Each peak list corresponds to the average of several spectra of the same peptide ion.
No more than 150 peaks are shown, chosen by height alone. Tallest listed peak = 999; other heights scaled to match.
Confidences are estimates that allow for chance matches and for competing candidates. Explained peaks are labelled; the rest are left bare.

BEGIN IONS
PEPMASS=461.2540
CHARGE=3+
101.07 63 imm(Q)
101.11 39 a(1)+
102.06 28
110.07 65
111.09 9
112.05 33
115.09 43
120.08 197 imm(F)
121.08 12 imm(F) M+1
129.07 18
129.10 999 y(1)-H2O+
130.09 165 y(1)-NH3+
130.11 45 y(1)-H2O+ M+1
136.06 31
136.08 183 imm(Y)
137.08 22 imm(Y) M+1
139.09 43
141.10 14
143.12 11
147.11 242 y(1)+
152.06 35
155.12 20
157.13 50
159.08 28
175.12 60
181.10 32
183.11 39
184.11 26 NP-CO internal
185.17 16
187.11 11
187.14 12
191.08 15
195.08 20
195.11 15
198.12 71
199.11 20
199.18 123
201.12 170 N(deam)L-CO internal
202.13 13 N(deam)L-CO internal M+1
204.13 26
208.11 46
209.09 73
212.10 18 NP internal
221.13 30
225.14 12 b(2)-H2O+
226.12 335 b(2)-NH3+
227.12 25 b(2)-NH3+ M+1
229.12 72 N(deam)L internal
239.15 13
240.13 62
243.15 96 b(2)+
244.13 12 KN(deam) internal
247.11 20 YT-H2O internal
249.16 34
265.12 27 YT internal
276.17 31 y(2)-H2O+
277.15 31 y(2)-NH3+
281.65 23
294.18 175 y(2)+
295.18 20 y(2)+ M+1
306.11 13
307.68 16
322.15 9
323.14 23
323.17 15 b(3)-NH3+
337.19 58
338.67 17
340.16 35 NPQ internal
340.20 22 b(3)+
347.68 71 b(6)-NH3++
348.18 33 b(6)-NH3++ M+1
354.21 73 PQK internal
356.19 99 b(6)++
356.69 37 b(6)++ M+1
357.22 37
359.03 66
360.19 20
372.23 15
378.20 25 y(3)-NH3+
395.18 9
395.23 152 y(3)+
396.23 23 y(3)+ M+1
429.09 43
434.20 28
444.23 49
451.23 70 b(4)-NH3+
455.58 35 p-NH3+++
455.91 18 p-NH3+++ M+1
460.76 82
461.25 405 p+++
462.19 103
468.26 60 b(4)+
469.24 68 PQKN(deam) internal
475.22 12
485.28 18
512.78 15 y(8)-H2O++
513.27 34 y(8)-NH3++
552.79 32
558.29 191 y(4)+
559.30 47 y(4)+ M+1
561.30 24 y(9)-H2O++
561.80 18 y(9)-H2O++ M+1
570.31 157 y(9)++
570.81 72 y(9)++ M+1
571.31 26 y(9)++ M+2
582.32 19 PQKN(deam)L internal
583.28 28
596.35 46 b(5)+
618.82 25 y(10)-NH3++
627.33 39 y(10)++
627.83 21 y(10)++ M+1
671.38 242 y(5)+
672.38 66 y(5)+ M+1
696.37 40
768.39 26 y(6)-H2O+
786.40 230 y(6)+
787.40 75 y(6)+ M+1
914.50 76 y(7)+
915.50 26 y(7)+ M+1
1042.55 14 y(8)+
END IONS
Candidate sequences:
- KNPQKN(deam)LYTFK	firm, 99%
Mods: deamidation on N6
Calculated monoisotopic mass: 1380.7402 Da
Bonds covered: 10 of 10
Species: Escherichia coli
Residues the ladder does not order: none

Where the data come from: Organism: Escherichia coli. The method of fragmentation was HCD.